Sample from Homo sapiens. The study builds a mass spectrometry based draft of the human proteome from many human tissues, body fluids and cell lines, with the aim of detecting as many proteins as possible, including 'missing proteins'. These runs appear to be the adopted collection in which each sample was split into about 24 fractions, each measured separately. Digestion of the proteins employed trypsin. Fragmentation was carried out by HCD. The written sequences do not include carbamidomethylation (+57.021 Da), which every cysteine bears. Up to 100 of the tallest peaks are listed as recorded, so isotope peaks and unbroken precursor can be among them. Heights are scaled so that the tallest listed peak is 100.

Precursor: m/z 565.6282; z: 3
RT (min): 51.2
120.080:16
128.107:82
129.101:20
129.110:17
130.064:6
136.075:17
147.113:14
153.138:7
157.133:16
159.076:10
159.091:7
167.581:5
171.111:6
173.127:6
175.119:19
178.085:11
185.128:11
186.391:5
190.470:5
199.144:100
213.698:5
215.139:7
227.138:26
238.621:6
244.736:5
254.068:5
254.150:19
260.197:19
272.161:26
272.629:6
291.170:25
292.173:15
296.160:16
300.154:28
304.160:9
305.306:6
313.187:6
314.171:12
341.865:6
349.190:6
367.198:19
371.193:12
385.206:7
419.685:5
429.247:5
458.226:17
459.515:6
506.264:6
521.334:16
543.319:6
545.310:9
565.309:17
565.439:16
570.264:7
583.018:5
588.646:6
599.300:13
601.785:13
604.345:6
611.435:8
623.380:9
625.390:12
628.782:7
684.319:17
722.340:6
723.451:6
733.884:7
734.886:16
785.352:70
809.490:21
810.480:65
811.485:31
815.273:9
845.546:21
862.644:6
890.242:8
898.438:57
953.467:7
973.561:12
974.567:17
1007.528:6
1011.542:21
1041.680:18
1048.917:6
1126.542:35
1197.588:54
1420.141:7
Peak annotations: 175.119 is y1 | 304.160 is y2 | 570.264 is y4 | 684.319 is y5 | 785.352 is y6 | 898.438 is y7 | 1011.542 is y8 | 506.264 is y8(2+) | 1126.542 is y9 | 1197.588 is y10 | 599.300 is y10(2+) | 734.886 is y13(2+) | 227.138 is b2 | 314.171 is b3 | 385.206 is b4 | 296.160 is b3-18 | 367.198 is b4-18 | 199.144 is a2 | 254.150 is int LSA-18 | 272.161 is int LSA | 300.154 is int IAD | 371.193 is int AIAD | 458.226 is int LTNE
Best match: [Acetyl]-ALSAIADLLTNEHER, secure, 99%
Modified residues: acetylation on the N-terminus | Molecular formula: C72H119N21O26 | Calculated mass: 1693.8635 Da | Mass error: -0.4 ppm | Share of listed intensity explained: 44% | Cleavages seen: 12 of 14 | Source protein: Catenin delta-1 (CTNND1, O60716) | Protein's organism: Homo sapiens | Measured neutral mass: 1693.863 Da | Order not fixed by the main ion series: A1-L2, E12-H13